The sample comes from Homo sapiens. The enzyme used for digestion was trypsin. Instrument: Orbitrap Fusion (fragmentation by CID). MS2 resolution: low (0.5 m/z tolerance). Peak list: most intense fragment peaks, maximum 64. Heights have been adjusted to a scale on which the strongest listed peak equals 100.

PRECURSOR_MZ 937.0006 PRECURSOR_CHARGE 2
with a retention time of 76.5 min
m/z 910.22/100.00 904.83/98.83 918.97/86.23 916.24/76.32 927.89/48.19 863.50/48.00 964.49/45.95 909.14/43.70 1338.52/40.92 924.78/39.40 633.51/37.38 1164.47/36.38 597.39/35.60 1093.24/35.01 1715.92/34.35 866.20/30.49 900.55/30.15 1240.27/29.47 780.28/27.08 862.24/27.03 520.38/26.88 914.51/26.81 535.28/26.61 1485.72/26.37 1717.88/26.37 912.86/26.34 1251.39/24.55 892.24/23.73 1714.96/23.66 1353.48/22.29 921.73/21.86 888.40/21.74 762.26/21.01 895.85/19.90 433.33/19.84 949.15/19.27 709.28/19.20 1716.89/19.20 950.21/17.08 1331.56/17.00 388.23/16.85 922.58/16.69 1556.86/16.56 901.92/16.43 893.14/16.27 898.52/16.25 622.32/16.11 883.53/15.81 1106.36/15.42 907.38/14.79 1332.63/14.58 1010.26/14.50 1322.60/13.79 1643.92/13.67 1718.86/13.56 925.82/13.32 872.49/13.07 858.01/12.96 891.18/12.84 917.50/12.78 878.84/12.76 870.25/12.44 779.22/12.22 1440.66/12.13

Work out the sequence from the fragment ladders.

The 2+ precursor at m/z 937.0006 corresponds to a neutral mass of 1871.987 Da.

The y ions, taken from the C-terminus, build up from water plus a proton (19.018):
y2 433.33: +414.31 = perhaps G + K(+229.16) (order unknown)
y3 520.38: +87.05 = S
y4 633.51: +113.13 = L/I
y6 863.50: +229.99 = perhaps D + D, or E + T, or M + V (order unknown)
y7 964.49: +100.99 = T
y8 1093.24: +128.75 = E
y9 1164.47: +71.23 = A
y10 1251.39: +86.92 = S
y11 1338.52: +87.13 = S
y12 1485.72: +147.20 = F
y13 1556.86: +71.14 = A
From: last y ion; to: whole peptide (MH+); difference: 316.13 = S with the terminal +229.16

b series (read from the N-terminus; start 1.007, a proton):
b2 388.23: +387.22 = perhaps A + S, or G + T, after taking off the terminal +229.16 (order unknown)
b3 535.28: +147.05 = F
b4 622.32: +87.04 = S
b5 709.28: +86.96 = S
b6 780.28: +71.00 = A
b7 909.14: +128.86 = E
b8 1010.26: +101.12 = T
b(n) 1353.48: +343.22 = an unresolved gap
b(n) 1440.66: +87.18 = S
From: last b ion; to: whole peptide (MH+ - H2O); difference: 414.32 = perhaps G + K(+229.16) (order unknown)

These singly charged ions give only part of the sequence: (tmt)-SAFSSAET(229.99 Da)LS(414.31 Da). Read L as L or I.

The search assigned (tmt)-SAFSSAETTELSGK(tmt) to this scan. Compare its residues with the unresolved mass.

229.99 Da is TE, whose residues add up to 230.090.
414.31 Da is GK(tmt), whose residues add up to 414.279.
Calculated mass 1871.988 Da; observed 1871.987 Da.

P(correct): 0.99
Fragment assignments: [(927.89, "p-H2O++"), (863.50, "y6+"), (964.49, "y7+"), (909.14, "b7+"), (1338.52, "y11+"), (633.51, "y4+"), (1164.47, "y9+"), (1093.24, "y8+"), (780.28, "b6+"), (520.38, "y3+"), (535.28, "b3+"), (1485.72, "y12+"), (1251.39, "y10+"), (1353.48, "b11+"), (762.26, "y5+ or b6-H2O+"), (433.33, "y2+"), (709.28, "b5+"), (388.23, "b2+"), (1556.86, "y13+"), (622.32, "b4+"), (1010.26, "b8+"), (1440.66, "b12+")]